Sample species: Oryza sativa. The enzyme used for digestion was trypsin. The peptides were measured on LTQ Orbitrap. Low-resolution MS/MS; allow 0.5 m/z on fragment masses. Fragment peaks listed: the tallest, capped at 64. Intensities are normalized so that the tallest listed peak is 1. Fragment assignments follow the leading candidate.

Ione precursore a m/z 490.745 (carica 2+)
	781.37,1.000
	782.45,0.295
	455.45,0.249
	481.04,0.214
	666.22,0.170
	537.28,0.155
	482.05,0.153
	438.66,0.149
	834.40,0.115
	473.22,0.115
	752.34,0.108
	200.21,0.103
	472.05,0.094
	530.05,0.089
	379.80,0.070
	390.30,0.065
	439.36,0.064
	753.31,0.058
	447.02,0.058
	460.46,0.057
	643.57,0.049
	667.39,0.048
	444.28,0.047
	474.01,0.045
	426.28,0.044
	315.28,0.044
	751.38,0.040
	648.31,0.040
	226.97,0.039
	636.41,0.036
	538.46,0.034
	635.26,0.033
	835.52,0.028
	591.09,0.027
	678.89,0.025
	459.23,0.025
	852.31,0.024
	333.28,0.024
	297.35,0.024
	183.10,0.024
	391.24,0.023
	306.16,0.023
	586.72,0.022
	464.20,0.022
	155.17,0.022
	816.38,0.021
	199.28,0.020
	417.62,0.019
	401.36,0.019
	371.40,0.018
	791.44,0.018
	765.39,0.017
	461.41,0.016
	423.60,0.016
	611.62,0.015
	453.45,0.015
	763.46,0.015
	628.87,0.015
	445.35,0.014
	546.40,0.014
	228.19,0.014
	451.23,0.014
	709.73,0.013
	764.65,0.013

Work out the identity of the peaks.
333.28 = y2 +WK, 390.30 = y3 +G, 537.28 = y4 +F, 666.22 = y5 +E, 781.37 = y6 +D, 455.45 = y7++ +K, 200.21 = b2 +AK, 444.28 = b4 +DE, 834.40 = b7 +FGW, 183.10 = b2-NH3, 426.28 = b4-H2O, 816.38 = b7-H2O, 445.35 = b4 isotope, 538.46 = y4 isotope, 667.39 = y5 isotope, 782.45 = y6 isotope, 835.52 = b7 isotope

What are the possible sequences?
#1 AKDEFGWK - 99%

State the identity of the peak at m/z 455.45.
m/z 455.45 represents y7++, namely the last 7 residues (KDEFGWK), charge 2+.

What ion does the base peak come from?
The identity of the m/z 781.37 peak is y6: the last 6 residues (DEFGWK), charge 1+.